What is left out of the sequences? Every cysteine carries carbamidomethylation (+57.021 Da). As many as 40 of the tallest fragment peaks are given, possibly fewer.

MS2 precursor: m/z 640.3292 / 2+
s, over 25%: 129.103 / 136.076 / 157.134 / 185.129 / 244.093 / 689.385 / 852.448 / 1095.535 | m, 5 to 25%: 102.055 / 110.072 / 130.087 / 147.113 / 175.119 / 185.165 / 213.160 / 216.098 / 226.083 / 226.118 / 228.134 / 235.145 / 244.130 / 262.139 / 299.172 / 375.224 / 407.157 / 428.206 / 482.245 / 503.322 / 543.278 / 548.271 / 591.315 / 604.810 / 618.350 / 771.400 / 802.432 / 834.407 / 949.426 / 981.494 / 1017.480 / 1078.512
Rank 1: ALNEYADKLDK
ID confidence: 0.99
Chemical formula: C56H90N14O20; Mass error: -1.4 ppm; Intensity explained: 84%; Bonds covered: 10 of 10; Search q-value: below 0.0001; Taxon: Gibberella zeae
Annotation:
102.055 imm(E)
129.103 y1-H2O
130.087 y1-NH3
136.076 imm(Y)
147.113 y1
157.134 a2
185.129 b2
216.098 internal NE-CO
226.083 internal NE-H2O
228.134 internal LN
244.093 internal NE
244.130 y2-H2O
262.139 y2
299.172 b3
375.224 y3
407.157 internal NEY
482.245 y8-H2O++
503.322 y4
548.271 y9++
604.810 y10++
618.350 y5
689.385 y6
852.448 y7
981.494 y8
1078.512 y9-NH3
1095.535 y9

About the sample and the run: This sample is of Fusarium graminearum origin. The enzyme used for digestion was trypsin. The instrument in this experiment was Q Exactive.